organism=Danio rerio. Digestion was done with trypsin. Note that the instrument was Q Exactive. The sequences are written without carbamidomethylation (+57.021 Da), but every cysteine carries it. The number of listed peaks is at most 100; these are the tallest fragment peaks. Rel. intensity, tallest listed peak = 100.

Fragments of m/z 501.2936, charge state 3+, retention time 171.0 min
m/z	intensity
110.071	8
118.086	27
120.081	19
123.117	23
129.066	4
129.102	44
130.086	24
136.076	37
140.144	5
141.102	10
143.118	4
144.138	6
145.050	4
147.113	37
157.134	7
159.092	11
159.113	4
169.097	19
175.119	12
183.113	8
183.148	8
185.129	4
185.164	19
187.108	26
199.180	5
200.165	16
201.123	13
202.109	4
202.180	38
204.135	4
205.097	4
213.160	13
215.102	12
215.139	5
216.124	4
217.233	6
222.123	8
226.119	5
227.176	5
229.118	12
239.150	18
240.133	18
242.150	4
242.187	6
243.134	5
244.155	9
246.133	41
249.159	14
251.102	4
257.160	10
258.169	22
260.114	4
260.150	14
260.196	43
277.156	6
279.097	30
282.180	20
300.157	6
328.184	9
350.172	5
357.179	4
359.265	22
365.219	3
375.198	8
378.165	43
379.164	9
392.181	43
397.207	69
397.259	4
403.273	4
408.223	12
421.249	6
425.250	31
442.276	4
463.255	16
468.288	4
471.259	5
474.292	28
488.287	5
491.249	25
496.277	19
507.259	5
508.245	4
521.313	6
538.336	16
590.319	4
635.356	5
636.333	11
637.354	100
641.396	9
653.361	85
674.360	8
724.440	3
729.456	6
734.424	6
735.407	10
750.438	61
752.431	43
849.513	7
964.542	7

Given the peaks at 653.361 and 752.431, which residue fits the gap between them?
Observed 99.070, residue mass 99.068, matched to valine (V).

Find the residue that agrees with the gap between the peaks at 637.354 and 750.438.
Delta = 113.084; match: leucine or isoleucine (L/I) (residue mass 113.084).

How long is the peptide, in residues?
13 residues long.

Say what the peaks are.
120.081 is b2-H2O 2+; 129.102 is y1-H2O; 130.086 is y1-NH3; 136.076 is Imm-Y; 147.113 is y1; 157.134 is int(AL-CO); 169.097 is b3-NH3 2+; 185.129 is int(AL); 185.164 is int(VL-CO); 187.108 is int(DV-CO); 201.123 is int(LD-CO); 213.160 is int(VL); 215.102 is int(DV); 226.119 is int(QP); 229.118 is int(LD); 239.150 is b2-H2O; 240.133 is b2-NH3; 242.187 is y2-H2O; 249.159 is int(LY-CO); 251.102 is int(YD-CO); 257.160 is b2; 260.196 is y2; 277.156 is int(LY); 279.097 is int(YD); 282.180 is int(PAL); 300.157 is int(ALD); 328.184 is int(LDV); 359.265 is y3; 378.165 is int(YDV); 392.181 is int(LYD); 397.207 is int(PALD); 408.223 is b4-NH3; 425.250 is b4; 474.292 is y4; 491.249 is int(DVLY); 496.277 is int(PALDV); 521.313 is b5-NH3; 538.336 is b5; 635.356 is b6-H2O; 636.333 is b6-NH3; 637.354 is y5; 653.361 is b6; 734.424 is b7-H2O; 735.407 is b7-NH3; 750.438 is y6; 752.431 is b7; 849.513 is y7; 964.542 is y8

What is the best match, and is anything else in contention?
KQPALDVLYDVIK
Probability correct: 0.99

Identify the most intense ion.
Assignment for m/z 637.354: y5, i.e. the last 5 residues (YDVIK), charge 1+.